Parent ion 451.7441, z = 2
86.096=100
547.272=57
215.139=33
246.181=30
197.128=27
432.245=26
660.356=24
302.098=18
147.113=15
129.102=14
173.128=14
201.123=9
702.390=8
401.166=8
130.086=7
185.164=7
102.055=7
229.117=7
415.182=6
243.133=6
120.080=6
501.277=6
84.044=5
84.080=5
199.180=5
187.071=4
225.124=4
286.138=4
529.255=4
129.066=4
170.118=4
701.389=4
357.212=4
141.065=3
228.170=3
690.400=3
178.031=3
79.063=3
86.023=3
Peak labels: imm(E-H2O) 84.044; imm(K-NH3) 84.080; imm(L/I) 86.096; a1 102.055; y1-H2O 129.102; y1-NH3 130.086; y1 147.113; int(GE) 187.071; int(ID-CO) 201.123; a2 215.139; b2-H2O 225.124; y2-H2O 228.170; int(ID) 229.117; b2 243.133; y2 246.181; int(IDG) 286.138; int(DGE) 302.098; y3-H2O 357.212; int(DGEV) 401.166; int(IDGE) 415.182; y4 432.245; y5 547.272; y6 660.356
Rank 1: ELIDGEVK
Chance of being right: 90%
Runners-up: ELLPSTDK, 5%
Chemical formula: C39H67N9O15
Calculated monoisotopic mass: 901.4757 Da
Precursor error: -2.2 ppm
Explained intensity: 79%
Backbone bonds with an ion: 5 of 7
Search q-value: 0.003
Protein match: Vacuolar protein sorting-associated protein 29 (VPS29, Q9STT2)
Protein positions: 167-174
Taxon: Arabidopsis thaliana
Residues the ladder does not order: E1-L2, G5-E6

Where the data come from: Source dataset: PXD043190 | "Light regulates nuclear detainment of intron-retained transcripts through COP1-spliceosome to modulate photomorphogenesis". The sample analysed here came from Arabidopsis thaliana. Sample conditions: genotype: DCS2 overexpression (YFP tag); treatment: immunoprecipitation bait DCS2 (YFP tag). The enzyme used for digestion was trypsin. The measurements used Orbitrap Fusion as the mass spectrometer and HCD for fragmentation.